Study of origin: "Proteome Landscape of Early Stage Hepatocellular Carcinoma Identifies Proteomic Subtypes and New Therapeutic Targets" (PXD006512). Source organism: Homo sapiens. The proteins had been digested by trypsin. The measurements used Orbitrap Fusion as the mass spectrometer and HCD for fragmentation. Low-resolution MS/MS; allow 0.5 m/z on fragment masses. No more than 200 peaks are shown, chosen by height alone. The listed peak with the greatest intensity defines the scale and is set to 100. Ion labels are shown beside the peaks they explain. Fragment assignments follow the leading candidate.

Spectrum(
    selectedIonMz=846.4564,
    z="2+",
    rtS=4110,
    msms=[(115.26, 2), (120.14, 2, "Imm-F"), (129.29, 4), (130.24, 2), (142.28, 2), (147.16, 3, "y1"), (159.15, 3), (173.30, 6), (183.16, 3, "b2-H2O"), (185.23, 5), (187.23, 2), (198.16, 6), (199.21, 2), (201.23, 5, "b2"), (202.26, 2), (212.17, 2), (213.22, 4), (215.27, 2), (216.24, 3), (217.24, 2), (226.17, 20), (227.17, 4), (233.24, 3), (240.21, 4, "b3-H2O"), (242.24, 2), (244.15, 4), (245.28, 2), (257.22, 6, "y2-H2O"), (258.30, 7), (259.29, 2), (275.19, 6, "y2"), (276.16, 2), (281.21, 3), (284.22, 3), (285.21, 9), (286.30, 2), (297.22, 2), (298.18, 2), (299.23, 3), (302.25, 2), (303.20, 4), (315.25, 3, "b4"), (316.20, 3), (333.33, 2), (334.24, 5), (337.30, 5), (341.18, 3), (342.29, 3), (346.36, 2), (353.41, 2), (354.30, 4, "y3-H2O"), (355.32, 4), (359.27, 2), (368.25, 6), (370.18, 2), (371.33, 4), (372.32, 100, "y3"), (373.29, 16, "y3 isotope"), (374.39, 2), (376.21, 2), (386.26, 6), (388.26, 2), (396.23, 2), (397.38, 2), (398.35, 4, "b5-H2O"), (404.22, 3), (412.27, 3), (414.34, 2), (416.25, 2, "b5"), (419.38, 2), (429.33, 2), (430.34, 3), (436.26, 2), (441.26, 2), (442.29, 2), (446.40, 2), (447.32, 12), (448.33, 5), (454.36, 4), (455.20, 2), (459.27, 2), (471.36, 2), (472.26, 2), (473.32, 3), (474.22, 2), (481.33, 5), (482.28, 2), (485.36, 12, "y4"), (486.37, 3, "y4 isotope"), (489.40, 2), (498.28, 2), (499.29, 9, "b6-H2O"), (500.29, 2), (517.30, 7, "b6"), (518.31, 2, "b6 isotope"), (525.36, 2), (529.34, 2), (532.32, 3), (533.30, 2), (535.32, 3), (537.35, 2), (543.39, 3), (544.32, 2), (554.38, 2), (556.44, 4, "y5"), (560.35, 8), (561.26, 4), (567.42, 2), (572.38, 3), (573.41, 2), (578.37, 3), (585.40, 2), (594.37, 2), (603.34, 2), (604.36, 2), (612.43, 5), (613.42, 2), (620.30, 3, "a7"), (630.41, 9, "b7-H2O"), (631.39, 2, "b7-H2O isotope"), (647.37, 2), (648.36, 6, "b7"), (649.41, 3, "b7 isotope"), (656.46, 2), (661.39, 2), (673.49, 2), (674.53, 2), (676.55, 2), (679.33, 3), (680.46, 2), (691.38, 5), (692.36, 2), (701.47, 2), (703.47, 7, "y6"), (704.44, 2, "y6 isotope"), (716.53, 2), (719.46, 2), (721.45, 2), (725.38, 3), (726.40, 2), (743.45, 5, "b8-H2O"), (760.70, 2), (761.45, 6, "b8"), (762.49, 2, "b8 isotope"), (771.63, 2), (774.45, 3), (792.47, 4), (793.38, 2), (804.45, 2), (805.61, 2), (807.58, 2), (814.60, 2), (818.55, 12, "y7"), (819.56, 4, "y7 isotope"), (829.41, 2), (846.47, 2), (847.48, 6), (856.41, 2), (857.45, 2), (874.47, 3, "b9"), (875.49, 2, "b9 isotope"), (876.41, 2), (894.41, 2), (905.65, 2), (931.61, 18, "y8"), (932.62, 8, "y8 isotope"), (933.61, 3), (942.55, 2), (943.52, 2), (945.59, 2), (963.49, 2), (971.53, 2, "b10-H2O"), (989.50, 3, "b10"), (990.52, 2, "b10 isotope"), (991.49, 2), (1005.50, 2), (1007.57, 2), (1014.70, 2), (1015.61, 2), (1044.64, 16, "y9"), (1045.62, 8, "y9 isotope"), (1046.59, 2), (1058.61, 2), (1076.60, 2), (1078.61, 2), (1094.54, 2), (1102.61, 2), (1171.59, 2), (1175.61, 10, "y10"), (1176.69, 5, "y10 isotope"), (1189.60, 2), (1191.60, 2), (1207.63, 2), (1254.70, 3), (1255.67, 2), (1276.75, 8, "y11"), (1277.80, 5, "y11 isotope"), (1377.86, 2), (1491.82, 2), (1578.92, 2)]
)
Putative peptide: LSGGTTMIIDFAIPQK - 99%
PTMs: none | Elemental formula: C76H126N18O23S | Calculated monoisotopic mass: 1690.8964 Da | Organism: Homo sapiens | Neutral mass: 1690.898 Da